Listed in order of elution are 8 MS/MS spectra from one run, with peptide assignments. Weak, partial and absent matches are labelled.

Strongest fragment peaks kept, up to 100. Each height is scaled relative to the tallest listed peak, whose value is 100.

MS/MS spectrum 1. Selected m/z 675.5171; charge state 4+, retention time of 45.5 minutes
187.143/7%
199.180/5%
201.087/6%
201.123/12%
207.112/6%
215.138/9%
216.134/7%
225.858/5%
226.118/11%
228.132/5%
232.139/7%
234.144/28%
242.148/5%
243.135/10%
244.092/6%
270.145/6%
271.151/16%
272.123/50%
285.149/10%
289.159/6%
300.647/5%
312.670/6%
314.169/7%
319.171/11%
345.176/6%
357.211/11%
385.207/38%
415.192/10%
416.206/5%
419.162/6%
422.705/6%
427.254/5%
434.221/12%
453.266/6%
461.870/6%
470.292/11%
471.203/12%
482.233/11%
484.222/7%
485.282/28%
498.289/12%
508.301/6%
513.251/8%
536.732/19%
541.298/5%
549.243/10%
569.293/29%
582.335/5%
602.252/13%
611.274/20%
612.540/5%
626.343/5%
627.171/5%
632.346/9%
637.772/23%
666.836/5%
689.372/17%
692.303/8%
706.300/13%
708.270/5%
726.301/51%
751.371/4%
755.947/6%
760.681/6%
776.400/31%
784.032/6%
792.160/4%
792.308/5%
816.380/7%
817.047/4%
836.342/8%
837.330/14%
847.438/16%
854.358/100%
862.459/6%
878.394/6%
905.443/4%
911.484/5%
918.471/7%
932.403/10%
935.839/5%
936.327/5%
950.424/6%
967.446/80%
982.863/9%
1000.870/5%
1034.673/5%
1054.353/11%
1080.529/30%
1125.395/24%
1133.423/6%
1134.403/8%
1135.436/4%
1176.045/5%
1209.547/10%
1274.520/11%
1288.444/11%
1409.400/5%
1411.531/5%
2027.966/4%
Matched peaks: [(234.144, "y2 +SK"), (434.221, "y4 +AE"), (549.243, "y5 +D"), (1054.353, "y9"), (1125.395, "y10 +A"), (1288.444, "y11 +Y"), (935.839, "y16(2+)"), (1134.403, "y19(2+) +HME"), (569.293, "b4"), (285.149, "b4(2+)"), (415.192, "b6(2+) +ME"), (536.732, "b8(2+) +NE"), (602.252, "b9(2+) +M"), (1274.520, "b10 +A"), (637.772, "b10(2+)"), (706.300, "b11(2+) +H"), (471.203, "b11(3+)"), (1133.423, "b18(2+)"), (755.947, "b18(3+)"), (216.134, "y2-H2O"), (345.176, "y3-H2O"), (416.206, "y4-H2O"), (419.162, "y7-NH3(2+)"), (541.298, "a4")]
Candidate peptides:
  FRQHMENEMAHYACD[Dehydrated]CW[Oxidation]DAESK [low]

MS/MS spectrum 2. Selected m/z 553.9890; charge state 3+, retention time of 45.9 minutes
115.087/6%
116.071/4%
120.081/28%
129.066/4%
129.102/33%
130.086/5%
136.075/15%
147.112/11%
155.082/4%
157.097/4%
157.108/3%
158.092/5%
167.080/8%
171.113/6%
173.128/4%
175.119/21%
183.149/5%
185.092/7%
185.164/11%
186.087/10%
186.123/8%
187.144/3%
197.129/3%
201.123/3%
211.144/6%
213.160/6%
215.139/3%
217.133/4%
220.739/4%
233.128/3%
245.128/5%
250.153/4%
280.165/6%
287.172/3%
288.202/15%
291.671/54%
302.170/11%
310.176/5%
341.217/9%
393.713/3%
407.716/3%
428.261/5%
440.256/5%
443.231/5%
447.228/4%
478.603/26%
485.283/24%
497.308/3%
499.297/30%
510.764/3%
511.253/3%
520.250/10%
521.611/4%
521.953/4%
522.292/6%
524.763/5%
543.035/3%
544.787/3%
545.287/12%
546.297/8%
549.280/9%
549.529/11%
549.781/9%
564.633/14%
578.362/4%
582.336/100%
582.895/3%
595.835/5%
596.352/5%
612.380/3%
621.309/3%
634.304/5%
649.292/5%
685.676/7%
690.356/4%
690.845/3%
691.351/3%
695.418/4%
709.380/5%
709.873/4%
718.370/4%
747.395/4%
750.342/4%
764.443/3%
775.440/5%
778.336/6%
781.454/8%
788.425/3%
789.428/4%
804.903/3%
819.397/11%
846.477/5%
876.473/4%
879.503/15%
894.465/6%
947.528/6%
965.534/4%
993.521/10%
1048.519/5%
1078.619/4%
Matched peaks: [(175.119, "y1 +R"), (428.261, "y4 +GPV"), (485.283, "y5 +G"), (582.336, "y6 +P"), (291.671, "y6(2+)"), (695.418, "y7 +I"), (879.503, "y9 +PS"), (440.256, "y9(2+)"), (186.123, "b2 +GK"), (287.172, "b3 +T"), (497.308, "b5 +PI"), (781.454, "b8 +VGQ"), (965.534, "b10 +PS"), (1078.619, "b11 +I"), (157.108, "y1-H2O"), (158.092, "y1-NH3"), (578.362, "b6-H2O"), (947.528, "b10-H2O")]
Candidate peptides:
  GKTPIVGQPSIPGGPVR [high]
Calculated mass: 1658.9468 Da
Mass error: -1.0 ppm
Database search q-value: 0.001
Species: Bos taurus

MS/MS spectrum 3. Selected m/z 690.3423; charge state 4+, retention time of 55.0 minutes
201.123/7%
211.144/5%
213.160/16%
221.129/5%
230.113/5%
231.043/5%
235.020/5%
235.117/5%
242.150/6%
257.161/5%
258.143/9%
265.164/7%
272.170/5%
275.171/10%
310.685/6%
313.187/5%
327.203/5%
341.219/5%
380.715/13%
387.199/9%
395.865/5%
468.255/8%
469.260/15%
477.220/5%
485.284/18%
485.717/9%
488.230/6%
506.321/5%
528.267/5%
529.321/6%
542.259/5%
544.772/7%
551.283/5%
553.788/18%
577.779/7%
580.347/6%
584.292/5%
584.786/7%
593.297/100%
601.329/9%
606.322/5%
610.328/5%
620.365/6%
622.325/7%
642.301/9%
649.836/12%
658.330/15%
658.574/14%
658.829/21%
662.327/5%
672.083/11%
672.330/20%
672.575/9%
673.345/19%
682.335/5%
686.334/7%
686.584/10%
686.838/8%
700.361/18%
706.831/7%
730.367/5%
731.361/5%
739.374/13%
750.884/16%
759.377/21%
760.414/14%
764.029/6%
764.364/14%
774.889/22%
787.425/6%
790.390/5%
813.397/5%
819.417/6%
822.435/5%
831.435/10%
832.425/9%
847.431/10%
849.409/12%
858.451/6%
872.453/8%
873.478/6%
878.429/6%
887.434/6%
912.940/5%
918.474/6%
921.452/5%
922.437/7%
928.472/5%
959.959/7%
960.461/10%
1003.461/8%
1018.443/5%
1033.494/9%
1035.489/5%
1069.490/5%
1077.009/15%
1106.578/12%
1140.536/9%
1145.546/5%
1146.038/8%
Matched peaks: [(272.170, "y2 +PR"), (529.321, "y4 +RT"), (265.164, "y4(2+)"), (387.199, "y6(2+) +ED"), (488.230, "y8(2+) +SD"), (544.772, "y9(2+) +I"), (593.297, "y10(2+) +P"), (395.865, "y10(3+)"), (649.836, "y11(2+) +L"), (700.361, "y12(2+) +T"), (750.884, "y13(2+) +T"), (878.429, "y16(2+) +N[Ammonia-loss]GT"), (959.959, "y17(2+) +Y"), (1033.494, "y18(2+) +F"), (1077.009, "y19(2+) +S"), (1145.546, "y20(2+) +H"), (764.029, "y20(3+)"), (849.409, "y23(3+) +NAA"), (213.160, "b2 +VI"), (327.203, "b3 +N"), (584.292, "y10-H2O(2+)"), (584.786, "y10-NH3(2+)"), (764.364, "y20(3+) isotope"), (960.461, "y17(2+) isotope"), (1146.038, "y20(2+) isotope")]
Candidate peptides:
  VINAAHSFYN[Ammonia-loss]GTTTLPISDEDRTPR [medium]

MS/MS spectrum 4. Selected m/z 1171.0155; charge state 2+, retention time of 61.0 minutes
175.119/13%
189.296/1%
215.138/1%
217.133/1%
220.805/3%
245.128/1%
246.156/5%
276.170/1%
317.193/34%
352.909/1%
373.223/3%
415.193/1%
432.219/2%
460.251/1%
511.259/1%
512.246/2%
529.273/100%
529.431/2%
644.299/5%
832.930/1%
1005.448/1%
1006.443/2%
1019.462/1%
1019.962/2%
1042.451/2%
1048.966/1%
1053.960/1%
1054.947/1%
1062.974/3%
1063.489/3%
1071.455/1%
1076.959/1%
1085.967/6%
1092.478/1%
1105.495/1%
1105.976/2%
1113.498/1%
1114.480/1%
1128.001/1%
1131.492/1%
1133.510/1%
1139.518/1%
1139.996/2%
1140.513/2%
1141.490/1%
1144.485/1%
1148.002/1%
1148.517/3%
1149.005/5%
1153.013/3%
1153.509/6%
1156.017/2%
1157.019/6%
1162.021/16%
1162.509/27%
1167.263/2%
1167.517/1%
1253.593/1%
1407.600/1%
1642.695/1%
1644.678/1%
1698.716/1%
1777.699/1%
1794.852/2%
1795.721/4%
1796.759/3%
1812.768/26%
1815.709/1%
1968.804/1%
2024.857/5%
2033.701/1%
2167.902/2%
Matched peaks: [(175.119, "y1 +R"), (246.156, "y2 +A"), (317.193, "y3 +A"), (432.219, "y4 +D"), (529.273, "y5 +P"), (644.299, "y6 +D"), (1042.451, "y19(2+)"), (1085.967, "y20(2+) +S"), (1006.443, "b10"), (1812.768, "b17"), (2024.857, "b19 +PD"), (415.193, "y4-NH3"), (511.259, "y5-H2O"), (512.246, "y5-NH3"), (1005.448, "y9-NH3"), (1053.960, "y20-CH4SO(2+)"), (1076.959, "y20-H2O(2+)"), (1133.510, "y21-H2O(2+)"), (1795.721, "b17-NH3"), (1162.021, "precursor-H2O(2+)"), (1162.509, "precursor-NH3(2+)"), (217.133, "int(PF-CO)"), (245.128, "int(PF)"), (276.170, "int(FK)"), (373.223, "int(PFK)")]
Candidate peptides:
  GISCM[Oxidation]NTT[Dehydrated]LSESPFKCDPDAAR [very low]
  GISCM[Oxidation]NT[Dehydrated]TLSESPFKCDPDAAR [very low]
  GISCM[Oxidation]NTTLSE[Dehydrated]SPFKCDPDAAR [very low]
  GISCM[Oxidation]NTTLS[Dehydrated]ESPFKCDPDAAR [very low]
Too few site-determining ions to place the modification firmly.

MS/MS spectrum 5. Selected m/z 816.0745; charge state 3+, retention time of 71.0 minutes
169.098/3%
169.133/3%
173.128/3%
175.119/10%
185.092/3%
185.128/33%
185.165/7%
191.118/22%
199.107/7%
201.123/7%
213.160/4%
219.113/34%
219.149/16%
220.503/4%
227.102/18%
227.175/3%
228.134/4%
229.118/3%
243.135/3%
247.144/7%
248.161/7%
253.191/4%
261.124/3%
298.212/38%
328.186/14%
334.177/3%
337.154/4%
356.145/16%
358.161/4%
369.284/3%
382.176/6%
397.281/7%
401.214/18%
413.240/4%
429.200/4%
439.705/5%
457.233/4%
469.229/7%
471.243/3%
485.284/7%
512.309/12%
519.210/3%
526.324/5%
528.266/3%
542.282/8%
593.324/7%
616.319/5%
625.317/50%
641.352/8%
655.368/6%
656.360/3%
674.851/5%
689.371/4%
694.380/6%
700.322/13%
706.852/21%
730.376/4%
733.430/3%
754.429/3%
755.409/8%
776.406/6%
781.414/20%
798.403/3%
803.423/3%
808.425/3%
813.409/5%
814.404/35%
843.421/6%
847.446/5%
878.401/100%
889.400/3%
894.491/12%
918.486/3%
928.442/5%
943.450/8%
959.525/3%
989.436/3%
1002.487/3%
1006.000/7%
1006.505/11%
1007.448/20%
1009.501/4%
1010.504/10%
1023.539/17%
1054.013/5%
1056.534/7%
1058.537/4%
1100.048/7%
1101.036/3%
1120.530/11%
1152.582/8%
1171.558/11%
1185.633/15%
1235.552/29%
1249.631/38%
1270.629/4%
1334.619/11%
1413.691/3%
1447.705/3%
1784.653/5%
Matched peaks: [(175.119, "y1 +R"), (401.214, "y3 +PE"), (700.322, "y6 +PSD"), (813.409, "y7 +L"), (928.442, "y8 +D"), (1056.534, "y9 +K"), (1006.000, "y17(2+)"), (1100.048, "y19(2+) +ST"), (247.144, "b2 +FV"), (334.177, "b3 +S"), (1058.537, "b9"), (1152.582, "y10-NH3"), (798.403, "b7-H2O"), (1171.558, "b10-H2O"), (219.149, "a2"), (1006.505, "y17(2+) isotope")]
Candidate peptides:
  FVSTPFHEIMSLKDLPSDPER with an M+1 precursor [fairly high]
Calculated mass: 2444.2046 Da
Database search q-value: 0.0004
Species: Homo sapiens

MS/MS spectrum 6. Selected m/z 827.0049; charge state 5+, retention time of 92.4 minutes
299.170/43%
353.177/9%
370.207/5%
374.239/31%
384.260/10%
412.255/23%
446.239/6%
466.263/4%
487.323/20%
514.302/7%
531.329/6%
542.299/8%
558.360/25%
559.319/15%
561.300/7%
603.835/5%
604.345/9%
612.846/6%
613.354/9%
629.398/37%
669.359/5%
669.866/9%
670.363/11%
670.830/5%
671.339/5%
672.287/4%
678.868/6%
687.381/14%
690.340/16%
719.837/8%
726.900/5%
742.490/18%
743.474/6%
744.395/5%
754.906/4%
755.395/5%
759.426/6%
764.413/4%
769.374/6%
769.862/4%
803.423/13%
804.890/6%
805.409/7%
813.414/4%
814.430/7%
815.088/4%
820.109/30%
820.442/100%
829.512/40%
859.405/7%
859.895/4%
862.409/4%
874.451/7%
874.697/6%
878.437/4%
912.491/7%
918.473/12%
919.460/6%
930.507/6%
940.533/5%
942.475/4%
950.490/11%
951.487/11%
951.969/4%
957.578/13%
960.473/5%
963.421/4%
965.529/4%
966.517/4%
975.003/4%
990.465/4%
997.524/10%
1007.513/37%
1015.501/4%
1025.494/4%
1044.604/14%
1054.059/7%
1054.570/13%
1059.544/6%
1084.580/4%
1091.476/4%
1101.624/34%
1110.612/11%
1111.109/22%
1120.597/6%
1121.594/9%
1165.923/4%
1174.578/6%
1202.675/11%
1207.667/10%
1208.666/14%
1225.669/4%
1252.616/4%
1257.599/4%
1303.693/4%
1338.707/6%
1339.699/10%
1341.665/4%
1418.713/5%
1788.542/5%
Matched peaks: [(759.426, "y7"), (918.473, "y16(2+)"), (975.003, "y17(2+) +L"), (719.837, "b13(2+)"), (769.374, "b14(2+) +V"), (804.890, "b15(2+) +A"), (1091.476, "b20(2+)"), (1252.616, "b34(3+)"), (966.517, "y17-NH3(2+)"), (353.177, "b7-H2O(2+)"), (963.421, "b9-NH3")]
Candidate peptides:
  AAATDHRQELIECVANSDEQLGEMFLEEKIPSISDLK with an M+1 precursor [very low]
  AAATDHRQELIECVAN[Deamidated]SDEQLGEMFLEEKIPSISDLK [very low]
A deamidated peptide is hard to tell from a heavier isotope of the unmodified one.

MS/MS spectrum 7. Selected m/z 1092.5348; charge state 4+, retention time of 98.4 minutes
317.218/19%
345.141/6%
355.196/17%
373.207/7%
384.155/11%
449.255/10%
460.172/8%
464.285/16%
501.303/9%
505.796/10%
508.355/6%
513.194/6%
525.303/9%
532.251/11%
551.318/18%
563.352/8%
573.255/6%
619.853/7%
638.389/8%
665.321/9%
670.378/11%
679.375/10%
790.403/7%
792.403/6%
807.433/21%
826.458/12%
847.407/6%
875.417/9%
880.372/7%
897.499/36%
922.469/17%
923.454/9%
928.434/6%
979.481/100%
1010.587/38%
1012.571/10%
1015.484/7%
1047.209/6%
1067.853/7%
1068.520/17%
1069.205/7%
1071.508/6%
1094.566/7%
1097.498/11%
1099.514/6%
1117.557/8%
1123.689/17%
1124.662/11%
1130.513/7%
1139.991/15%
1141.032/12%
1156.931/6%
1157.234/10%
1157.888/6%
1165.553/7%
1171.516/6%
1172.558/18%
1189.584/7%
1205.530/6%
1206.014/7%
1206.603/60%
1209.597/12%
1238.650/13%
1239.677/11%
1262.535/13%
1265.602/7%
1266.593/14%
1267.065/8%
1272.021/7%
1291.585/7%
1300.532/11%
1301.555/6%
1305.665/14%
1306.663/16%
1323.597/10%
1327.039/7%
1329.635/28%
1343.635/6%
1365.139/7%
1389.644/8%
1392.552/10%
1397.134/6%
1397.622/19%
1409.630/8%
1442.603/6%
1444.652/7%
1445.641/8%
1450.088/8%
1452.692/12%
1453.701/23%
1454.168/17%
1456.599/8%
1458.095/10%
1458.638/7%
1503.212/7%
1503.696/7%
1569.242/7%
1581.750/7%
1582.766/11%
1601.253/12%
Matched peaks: [(532.251, "y4"), (875.417, "y7 +ETI"), (1117.557, "y9 +EL"), (1329.635, "y11 +PD"), (665.321, "y11(2+)"), (1444.652, "y12 +D"), (1172.558, "y19(2+)"), (1266.593, "y21(2+) +GM"), (1323.597, "y22(2+) +N"), (1397.134, "y23(2+) +F"), (1453.701, "y24(2+) +L"), (1503.212, "y25(2+) +V"), (1601.253, "y27(2+) +PV"), (1067.853, "y27(3+)"), (1156.931, "y30(3+) +GPL"), (384.155, "b3 +GYY"), (513.194, "b4 +E"), (1165.553, "b11"), (1365.139, "y23-CH4SO(2+)"), (880.372, "b8-H2O")]
Candidate peptides:
  GYYEQTGVGPLPVVLFNGMPFEREQLDPDELETITM[Oxidation]HK with an M+1 precursor [fairly high]
  GYYEQTGVGPLPVVLFN[Deamidated]GMPFEREQLDPDELETITM[Oxidation]HK [very low]
A deamidated peptide is hard to tell from a heavier isotope of the unmodified one.
Calculated mass: 4365.0974 Da
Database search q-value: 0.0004
Species: Homo sapiens

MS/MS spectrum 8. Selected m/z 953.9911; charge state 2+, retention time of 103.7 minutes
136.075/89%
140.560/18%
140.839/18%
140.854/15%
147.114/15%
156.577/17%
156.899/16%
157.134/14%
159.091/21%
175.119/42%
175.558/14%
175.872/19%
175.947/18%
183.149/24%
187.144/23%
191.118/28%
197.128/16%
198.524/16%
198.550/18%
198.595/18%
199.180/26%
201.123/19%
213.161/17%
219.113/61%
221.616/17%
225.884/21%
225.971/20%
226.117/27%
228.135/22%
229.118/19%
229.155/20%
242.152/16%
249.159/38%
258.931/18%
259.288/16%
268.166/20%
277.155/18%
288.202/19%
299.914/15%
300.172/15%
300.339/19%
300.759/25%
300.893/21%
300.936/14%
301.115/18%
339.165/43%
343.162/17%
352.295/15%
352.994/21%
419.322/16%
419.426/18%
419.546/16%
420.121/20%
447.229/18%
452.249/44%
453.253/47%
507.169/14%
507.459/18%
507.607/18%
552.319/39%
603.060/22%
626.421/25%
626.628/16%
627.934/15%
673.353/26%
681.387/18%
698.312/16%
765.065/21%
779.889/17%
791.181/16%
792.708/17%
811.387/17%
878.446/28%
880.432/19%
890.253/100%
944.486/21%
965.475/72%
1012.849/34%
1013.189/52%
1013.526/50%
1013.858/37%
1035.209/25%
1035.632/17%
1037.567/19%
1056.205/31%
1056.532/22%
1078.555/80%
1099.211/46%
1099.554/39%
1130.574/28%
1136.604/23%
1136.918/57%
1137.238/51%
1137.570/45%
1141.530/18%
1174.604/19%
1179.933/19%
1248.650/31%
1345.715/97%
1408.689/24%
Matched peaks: [(175.119, "y1 +R"), (878.446, "y8"), (965.475, "y9 +S"), (1078.555, "y10 +L"), (1248.650, "y12 +GI"), (1345.715, "y13 +P"), (673.353, "y13(2+)"), (219.113, "b2 +AF"), (447.229, "b4 +LD"), (1174.604, "y11-NH3"), (698.312, "b7-NH3"), (811.387, "b8-NH3"), (191.118, "a2"), (944.486, "precursor-H2O(2+)"), (268.166, "int(PGI)"), (343.162, "int(LDN)")]
Candidate peptides:
  AFLDNPGILSELCGTLSR with an M+1 precursor [fairly high]
Calculated mass: 1904.9666 Da
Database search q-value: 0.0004
Species: Homo sapiens

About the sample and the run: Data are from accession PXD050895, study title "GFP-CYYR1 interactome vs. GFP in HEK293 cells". The origin of the sample is Homo sapiens. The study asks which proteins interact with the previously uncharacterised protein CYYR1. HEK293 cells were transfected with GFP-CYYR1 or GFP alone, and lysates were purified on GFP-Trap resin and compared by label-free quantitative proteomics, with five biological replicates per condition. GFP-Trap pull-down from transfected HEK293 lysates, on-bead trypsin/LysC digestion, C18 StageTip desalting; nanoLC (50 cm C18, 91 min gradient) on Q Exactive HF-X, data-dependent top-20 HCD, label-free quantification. The peptides result from digestion with trypsin. Fragmentation by HCD; spectra measured on Q Exactive HF-X.